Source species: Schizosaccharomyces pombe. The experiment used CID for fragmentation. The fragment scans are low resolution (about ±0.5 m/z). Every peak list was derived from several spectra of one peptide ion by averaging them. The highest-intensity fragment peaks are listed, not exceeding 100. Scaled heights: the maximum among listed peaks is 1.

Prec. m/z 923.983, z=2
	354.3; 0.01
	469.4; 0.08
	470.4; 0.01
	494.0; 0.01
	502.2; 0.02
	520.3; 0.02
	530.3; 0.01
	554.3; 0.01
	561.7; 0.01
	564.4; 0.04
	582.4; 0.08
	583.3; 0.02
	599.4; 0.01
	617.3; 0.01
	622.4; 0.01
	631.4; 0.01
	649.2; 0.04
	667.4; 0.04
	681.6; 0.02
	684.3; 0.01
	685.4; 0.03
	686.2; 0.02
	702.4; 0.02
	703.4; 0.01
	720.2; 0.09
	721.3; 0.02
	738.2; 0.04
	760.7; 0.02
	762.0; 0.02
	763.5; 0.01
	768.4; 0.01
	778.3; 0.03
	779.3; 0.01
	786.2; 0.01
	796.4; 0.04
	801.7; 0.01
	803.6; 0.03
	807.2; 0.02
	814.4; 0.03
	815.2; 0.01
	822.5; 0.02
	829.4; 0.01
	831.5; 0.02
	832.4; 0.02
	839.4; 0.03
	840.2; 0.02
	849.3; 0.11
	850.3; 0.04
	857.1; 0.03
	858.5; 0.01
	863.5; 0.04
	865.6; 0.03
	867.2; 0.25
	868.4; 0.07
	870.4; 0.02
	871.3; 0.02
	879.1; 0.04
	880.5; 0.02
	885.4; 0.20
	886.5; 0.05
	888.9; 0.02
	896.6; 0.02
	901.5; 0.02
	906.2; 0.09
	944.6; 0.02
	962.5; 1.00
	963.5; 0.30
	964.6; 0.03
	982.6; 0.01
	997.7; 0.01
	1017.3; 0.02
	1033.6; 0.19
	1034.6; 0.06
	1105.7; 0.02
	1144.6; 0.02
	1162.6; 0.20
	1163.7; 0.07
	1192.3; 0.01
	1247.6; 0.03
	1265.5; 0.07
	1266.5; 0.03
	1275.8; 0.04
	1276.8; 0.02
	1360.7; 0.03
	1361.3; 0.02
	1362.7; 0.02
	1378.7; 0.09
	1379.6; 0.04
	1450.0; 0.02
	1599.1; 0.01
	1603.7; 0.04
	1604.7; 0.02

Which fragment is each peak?
469.4 [y4] | 470.4 [y4 isotope] | 564.4 [y5-H2O] | 582.4 [y5] | 583.3 [y5 isotope] | 667.4 [b6-H2O] | 685.4 [b6] | 796.4 [b7-H2O] | 807.2 [y15^2+] | 814.4 [b7] | 865.6 [y8] | 867.2 [b8-H2O] | 885.4 [b8] | 886.5 [b8 isotope] | 944.6 [y9-H2O] | 962.5 [y9] | 963.5 [y9 isotope] | 1033.6 [y10] | 1034.6 [y10 isotope] | 1144.6 [y11-H2O] | 1162.6 [y11] | 1163.7 [y11 isotope] | 1247.6 [b12-H2O] | 1265.5 [b12] | 1266.5 [b12 isotope] | 1275.8 [y12] | 1276.8 [y12 isotope] | 1360.7 [b13-H2O] | 1378.7 [b13] | 1379.6 [b13 isotope] | 1603.7 [b15] | 1604.7 [b15 isotope]

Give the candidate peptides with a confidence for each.
FSYSSIEAPPSVLPQPK (confidence 0.99)

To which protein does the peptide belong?
Chromatin-remodeling complex subunit ies6 (ies6, Q9UTE8), residues 50 to 66.

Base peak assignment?
The peak at m/z 962.5 comes from y9, that is, the last 9 residues (PPSVLPQPK), charge 1+.

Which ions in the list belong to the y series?
y4, y5, y8, y9, y10, y11, y12 and y15.

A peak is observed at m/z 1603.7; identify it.
The peak at m/z 1603.7 is assigned to b15, which represents the first 15 residues (FSYSSIEAPPSVLPQ), charge 1+.